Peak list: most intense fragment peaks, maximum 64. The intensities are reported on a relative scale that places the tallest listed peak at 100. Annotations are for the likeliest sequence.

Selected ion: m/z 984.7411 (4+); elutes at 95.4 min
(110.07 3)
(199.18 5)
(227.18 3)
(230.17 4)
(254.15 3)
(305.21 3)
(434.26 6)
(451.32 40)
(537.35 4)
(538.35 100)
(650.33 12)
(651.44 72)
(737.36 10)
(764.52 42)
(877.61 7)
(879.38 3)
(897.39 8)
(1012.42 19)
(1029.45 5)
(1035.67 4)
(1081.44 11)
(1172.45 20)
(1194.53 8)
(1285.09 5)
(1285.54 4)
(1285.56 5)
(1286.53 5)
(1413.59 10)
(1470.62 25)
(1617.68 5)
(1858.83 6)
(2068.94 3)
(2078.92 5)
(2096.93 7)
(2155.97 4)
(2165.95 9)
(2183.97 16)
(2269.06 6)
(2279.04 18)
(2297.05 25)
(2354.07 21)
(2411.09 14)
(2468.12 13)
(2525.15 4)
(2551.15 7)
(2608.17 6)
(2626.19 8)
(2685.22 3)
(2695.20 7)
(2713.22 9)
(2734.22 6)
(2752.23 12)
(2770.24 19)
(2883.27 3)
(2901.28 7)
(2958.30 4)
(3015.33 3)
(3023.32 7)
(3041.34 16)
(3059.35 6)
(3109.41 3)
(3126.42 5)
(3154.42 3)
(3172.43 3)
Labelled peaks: 451.32 is y1 +K[TMTpro] | 538.35 is y2 +S | 651.44 is y3 +I | 764.52 is y4 +L | 877.61 is y5 +L | 1035.67 is y7 +GT | 434.26 is b1 +[TMTpro]-E | 650.33 is b3 +SE | 737.36 is b4 +S | 897.39 is b5 +C[Carbamidomethyl] | 1012.42 is b6 +D | 1172.45 is b7 +C[Carbamidomethyl] | 1285.54 is b8 +L | 1413.59 is b9 +Q | 1470.62 is b10 +G | 1617.68 is b11 +F | 1858.83 is b13 +QL | 2096.93 is b15 +TH | 2183.97 is b16 +S | 2297.05 is b17 +L | 2354.07 is b18 +G | 2411.09 is b19 +G | 2468.12 is b20 +G | 1285.09 is b21++ +T | 2626.19 is b22 +G | 2713.22 is b23 +S | 2770.24 is b24 +G | 2901.28 is b25 +M | 2958.30 is b26 +G | 3059.35 is b27 +T | 3172.43 is b28 +L | 879.38 is b5-H2O | 2078.92 is b15-H2O | 2165.95 is b16-H2O | 2279.04 is b17-H2O | 2551.15 is b21-H2O | 2608.17 is b22-H2O | 2695.20 is b23-H2O | 2752.23 is b24-H2O | 2883.27 is b25-H2O | 3041.34 is b27-H2O | 3154.42 is b28-H2O | 2068.94 is a15 | 2155.97 is a16 | 2269.06 is a17 | 2685.22 is a23 | 199.18 is internal-LL-CO | 227.18 is internal-LL | 110.07 is imm(H) | 305.21 is cleaved tag | 1286.53 is b8 isotope
Suggested sequence: [TMTpro]-ESESC[Carbamidomethyl]DC[Carbamidomethyl]LQGFQLTHSLGGGTGSGMGTLLISK[TMTpro] - very strong
Chemical formula: C153[13C]14H273N41[15N]4O57S3 | Precursor error: -0.2 ppm | Cleavages seen: 28 of 31 | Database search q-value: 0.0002 | Measured neutral mass: 3934.935 Da | Order not fixed by the main ion series: S2-E3, Q12-L13, T14-H15

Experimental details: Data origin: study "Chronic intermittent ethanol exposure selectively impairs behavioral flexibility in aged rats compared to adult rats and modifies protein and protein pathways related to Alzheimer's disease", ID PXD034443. Biological source: Rattus norvegicus. Sample details: material: hippocampus; time: young adult (8 weeks old at start); tmt mix: ethanol gavage and water gavage rats; fraction: 6. Protease for the digest: trypsin. Spectra from Q Exactive HF.